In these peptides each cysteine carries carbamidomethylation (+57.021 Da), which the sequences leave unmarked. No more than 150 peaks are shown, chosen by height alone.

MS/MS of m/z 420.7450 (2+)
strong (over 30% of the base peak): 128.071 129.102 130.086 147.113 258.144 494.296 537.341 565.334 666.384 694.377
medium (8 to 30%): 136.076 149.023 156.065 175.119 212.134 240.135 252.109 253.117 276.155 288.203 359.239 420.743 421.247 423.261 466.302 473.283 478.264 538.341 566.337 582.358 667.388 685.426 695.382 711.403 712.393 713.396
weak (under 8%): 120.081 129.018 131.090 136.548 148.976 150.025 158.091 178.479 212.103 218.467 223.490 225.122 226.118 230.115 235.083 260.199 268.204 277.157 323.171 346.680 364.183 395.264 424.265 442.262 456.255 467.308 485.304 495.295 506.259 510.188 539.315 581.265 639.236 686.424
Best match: KPLPEEK
Match probability: 0.55
Measured neutral mass: 839.475 Da
Annotation:
129.102: y1-H2O
130.086: y1-NH3
131.090: y1-NH3 13C
147.113: y1
258.144: y2-H2O
276.155: y2
277.157: y2 13C
420.743: p++
421.247: p++ 13C
537.341: a5
538.341: a5 13C
565.334: b5
566.337: b5 13C
666.384: a6
667.388: a6 13C
694.377: b6
695.382: b6 13C
712.393: y6
713.396: y6 13C

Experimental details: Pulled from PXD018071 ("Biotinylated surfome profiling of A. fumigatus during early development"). Material from Aspergillus fumigatus CEA10 was analysed. Sample conditions: strain: CEA10; extract: SDS buffer extract. The digesting enzyme was trypsin. Measurements were performed with Q Exactive HF as the instrument.